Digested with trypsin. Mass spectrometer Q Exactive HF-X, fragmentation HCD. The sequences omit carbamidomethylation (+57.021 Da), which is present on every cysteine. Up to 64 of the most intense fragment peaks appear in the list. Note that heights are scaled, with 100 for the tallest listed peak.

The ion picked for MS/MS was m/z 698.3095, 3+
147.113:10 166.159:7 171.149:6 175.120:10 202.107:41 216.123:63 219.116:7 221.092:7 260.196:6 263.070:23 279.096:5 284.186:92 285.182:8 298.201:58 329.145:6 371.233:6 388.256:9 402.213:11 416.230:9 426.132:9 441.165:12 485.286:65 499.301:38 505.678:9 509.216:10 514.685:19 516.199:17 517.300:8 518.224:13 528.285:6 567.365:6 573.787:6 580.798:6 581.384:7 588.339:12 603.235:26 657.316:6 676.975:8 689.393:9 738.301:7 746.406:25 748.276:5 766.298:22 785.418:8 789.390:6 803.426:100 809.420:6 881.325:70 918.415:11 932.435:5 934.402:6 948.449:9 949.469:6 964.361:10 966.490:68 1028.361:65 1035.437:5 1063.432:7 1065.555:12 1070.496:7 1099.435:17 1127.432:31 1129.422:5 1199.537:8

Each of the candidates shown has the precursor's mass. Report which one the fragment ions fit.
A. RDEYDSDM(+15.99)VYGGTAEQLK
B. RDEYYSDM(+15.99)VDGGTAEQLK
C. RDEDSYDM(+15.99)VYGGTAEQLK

It is C, RDEDSYDM(+15.99)VYGGTAEQLK.

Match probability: 0.99
Peak identities: 147.113 is y_1; 260.196 is y_2; 388.256 is y_3; 517.300 is y_4; 588.339 is y_5; 689.393 is y_6; 746.406 is y_7; 803.426 is y_8; 402.213 is y_8++; 966.490 is y_9; 1065.555 is y_10; 516.199 is b_4; 603.235 is b_5; 766.298 is b_6; 881.325 is b_7; 441.165 is b_7++; 1028.361 is b_8; 514.685 is b_8++; 1127.432 is b_9; 371.233 is y_3-NH3; 785.418 is y_8-H2O; 949.469 is y_9-NH3; 964.361 is b_8-CH4SO; 505.678 is b_8-H2O++; 1063.432 is b_9-CH4SO; 738.301 is a_6; 1099.435 is a_9; 676.975 is p-CH4SO+++; 221.092 is internal-YG; 263.070 is internal-DM(+15.99); 279.096 is internal-YD; 329.145 is internal-AEQ; 426.132 is internal-YDM(+15.99)